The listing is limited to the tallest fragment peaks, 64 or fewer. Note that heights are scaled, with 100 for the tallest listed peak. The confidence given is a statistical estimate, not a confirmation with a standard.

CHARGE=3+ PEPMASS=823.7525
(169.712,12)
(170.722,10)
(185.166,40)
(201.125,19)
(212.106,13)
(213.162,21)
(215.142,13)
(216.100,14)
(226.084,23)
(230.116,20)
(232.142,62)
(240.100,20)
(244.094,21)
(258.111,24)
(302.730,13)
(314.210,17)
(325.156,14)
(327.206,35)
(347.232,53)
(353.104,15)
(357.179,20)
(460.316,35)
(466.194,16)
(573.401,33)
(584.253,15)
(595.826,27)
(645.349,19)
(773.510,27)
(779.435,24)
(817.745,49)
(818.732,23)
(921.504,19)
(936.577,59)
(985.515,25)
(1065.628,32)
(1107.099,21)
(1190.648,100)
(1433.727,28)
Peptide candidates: unknown

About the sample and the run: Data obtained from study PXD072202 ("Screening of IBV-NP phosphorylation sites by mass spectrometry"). Species in the dataset: Influenza B virus and Influenza B virus (B/Yamanashi/61/2008). The proteins had been digested by trypsin. Data acquired on Q Exactive.